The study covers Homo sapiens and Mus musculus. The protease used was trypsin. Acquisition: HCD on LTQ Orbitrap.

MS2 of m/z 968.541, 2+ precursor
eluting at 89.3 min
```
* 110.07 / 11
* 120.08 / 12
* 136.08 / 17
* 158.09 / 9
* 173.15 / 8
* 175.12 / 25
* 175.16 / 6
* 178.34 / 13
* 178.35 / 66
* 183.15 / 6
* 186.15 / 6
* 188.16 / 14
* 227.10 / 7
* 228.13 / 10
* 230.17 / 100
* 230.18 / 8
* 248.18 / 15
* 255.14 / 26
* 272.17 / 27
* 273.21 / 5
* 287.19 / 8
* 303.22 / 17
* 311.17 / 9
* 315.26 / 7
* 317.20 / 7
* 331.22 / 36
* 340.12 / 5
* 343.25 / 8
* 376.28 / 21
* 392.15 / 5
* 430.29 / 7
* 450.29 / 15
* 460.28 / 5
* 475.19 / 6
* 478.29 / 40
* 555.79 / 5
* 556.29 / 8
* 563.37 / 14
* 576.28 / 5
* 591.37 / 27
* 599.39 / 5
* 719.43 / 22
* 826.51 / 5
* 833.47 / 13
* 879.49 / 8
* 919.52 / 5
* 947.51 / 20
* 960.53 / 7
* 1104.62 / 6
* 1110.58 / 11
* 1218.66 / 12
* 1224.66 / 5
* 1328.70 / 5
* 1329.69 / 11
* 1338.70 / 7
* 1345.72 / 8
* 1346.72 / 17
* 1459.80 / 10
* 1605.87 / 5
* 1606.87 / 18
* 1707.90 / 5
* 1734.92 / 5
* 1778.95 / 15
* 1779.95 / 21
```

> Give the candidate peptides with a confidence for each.
  (+229.16)-TFIQNNYLNLTLPR - almost certain

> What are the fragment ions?
230.17 (cleaved tag); 478.29 (b2); 331.22 (b1); 272.17 (y2); 591.37 (b3); 255.14 (y2-NH3); 175.12 (y1); 719.43 (b4); 947.51 (b6); 303.22 (a1); 136.08 (imm. Y); 450.29 (a2); 563.37 (a3); 833.47 (b5); 120.08 (imm. F); 1110.58 (b7); 228.13 (internal-LN); 158.09 (y1-NH3); 1345.72 (y11); 599.39 (y5); 392.15 (internal-NNY); 1605.87 (y13); 460.28 (b2-H2O); 1328.70 (y11-NH3); 919.52 (a6); 826.51 (y7)